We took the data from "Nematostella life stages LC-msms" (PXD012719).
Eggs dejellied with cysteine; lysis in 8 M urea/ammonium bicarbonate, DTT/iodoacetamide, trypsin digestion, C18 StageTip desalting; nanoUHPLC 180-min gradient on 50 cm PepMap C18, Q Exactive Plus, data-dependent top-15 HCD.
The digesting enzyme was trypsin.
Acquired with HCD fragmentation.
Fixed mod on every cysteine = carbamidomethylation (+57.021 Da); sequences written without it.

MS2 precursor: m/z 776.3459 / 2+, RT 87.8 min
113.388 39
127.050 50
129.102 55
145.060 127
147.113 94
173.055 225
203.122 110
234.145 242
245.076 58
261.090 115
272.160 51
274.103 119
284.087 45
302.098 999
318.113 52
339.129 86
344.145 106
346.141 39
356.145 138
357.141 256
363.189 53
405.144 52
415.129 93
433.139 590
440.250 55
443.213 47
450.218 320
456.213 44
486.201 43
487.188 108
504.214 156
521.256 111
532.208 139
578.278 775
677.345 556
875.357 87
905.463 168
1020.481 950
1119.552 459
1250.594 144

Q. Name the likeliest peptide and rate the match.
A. N[+0.9840]GEMVDEVVGASESK
How sure: 0.98

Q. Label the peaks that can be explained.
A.
y1-H2O	129.102
a2	145.060
y1	147.113
b2	173.055
y2	234.145
internal DE	245.076
internal EM	261.090
a3	274.103
b3-H2O	284.087
b3	302.098
internal GEM	318.113
internal VDE	344.145
internal MVD	346.141
y3	363.189
a4	405.144
b4-H2O	415.129
b4	433.139
internal VDEV	443.213
y4	450.218
a5	504.214
y5	521.256
b5	532.208
y6	578.278
y7	677.345
y9	905.463
y10	1020.481
y11	1119.552
y12	1250.594

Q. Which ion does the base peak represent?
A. The peak at m/z 302.098 is assigned to b3, which represents the first 3 residues (NGE), charge 1+.